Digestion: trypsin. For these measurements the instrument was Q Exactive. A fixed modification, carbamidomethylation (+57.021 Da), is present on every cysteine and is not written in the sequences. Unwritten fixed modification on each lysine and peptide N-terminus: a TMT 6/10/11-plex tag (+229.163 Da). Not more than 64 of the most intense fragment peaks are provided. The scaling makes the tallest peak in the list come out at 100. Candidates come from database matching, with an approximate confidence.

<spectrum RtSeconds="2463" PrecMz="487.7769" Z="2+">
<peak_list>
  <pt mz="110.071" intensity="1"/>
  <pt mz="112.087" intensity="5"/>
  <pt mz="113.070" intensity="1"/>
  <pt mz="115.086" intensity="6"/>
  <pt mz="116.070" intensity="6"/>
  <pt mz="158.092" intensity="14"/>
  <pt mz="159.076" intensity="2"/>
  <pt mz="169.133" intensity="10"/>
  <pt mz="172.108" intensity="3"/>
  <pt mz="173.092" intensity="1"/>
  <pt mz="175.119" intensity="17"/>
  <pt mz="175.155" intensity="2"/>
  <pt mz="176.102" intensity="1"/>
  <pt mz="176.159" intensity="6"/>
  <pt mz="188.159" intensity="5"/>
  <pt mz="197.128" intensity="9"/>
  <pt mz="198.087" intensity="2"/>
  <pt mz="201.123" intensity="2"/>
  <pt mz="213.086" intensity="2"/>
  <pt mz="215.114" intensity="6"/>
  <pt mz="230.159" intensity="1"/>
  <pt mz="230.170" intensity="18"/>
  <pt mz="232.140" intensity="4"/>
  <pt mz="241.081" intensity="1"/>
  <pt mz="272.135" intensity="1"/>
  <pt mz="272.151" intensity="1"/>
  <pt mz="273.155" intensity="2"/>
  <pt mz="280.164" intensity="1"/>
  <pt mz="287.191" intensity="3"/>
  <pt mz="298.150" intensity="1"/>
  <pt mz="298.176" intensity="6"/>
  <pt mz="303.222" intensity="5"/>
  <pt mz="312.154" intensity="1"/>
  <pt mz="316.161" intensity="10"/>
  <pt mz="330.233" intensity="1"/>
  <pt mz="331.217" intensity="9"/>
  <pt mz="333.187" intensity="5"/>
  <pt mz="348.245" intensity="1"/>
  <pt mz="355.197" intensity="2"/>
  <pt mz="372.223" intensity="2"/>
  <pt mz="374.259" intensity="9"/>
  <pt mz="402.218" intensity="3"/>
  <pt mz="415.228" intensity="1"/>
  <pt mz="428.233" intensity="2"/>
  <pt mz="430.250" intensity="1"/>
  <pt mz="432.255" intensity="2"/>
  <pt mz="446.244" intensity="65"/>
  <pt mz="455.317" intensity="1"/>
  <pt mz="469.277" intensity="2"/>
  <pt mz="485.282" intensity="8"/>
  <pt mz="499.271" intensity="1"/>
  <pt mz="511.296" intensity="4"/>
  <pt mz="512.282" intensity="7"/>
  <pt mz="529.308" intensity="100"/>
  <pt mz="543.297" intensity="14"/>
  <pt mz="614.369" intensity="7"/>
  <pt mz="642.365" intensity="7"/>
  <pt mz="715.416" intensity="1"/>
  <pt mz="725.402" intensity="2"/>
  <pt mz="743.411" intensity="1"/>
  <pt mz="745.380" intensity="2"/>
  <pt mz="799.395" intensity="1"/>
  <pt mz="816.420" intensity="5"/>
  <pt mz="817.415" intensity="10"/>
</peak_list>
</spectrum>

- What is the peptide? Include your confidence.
  TDPVTGR
Est. probability: 99%

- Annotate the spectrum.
  112.087 (imm(R-NH3)) | 158.092 (y1-NH3) | 159.076 (internal-TG) | 169.133 (internal-PV-CO) | 175.119 (y1) | 197.128 (internal-PV) | 201.123 (internal-VT) | 213.086 (internal-DP) | 215.114 (y2-NH3) | 230.170 (cleaved tag) | 232.140 (y2) | 280.164 (internal-PVT-H2O) | 298.176 (internal-PVT) | 303.222 (a1) | 312.154 (internal-DPV) | 316.161 (y3-NH3) | 331.217 (b1) | 333.187 (y3) | 355.197 (internal-PVTG) | 415.228 (y4-NH3) | 428.233 (b2-H2O) | 432.255 (y4) | 446.244 (b2) | 511.296 (y5-H2O) | 512.282 (y5-NH3) | 529.308 (y5) | 543.297 (b3) | 614.369 (a4) | 642.365 (b4) | 715.416 (a5) | 725.402 (b5-H2O) | 743.411 (b5)